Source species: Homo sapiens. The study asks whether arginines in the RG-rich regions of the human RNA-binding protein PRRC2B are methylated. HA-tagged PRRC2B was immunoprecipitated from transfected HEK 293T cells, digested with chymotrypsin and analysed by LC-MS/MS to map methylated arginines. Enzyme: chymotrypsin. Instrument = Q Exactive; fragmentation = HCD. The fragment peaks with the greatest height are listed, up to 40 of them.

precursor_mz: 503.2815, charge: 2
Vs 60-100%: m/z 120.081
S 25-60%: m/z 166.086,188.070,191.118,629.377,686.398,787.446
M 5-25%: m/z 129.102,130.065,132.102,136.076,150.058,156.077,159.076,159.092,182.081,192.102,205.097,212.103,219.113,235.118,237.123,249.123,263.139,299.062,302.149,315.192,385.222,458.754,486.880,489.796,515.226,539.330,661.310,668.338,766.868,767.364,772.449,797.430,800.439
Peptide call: AFTGPLRPF (prob. 99%)
Modifications: none | Formula: C49H72N12O11 | Theoretical neutral mass: 1004.5444 Da | Precursor error: +4.1 ppm | Share of listed intensity explained: 55% | Bonds covered: 5 of 8 | From protein: E3 ubiquitin-protein ligase TRIM21 (TRIM21, P19474) | Protein's organism: Homo sapiens | Termini: one end was not made by the enzyme
Peak annotations:
120.08 → immonium F
159.08 → internal TG
166.09 → y1+
191.12 → a2+
219.11 → b2+
249.12 → internal FT
263.14 → y2+
302.15 → b3-H2O+
315.19 → y5++
385.22 → y7-H2O++
458.75 → y8-H2O++
629.38 → y5+
686.40 → y6+
787.45 → y7+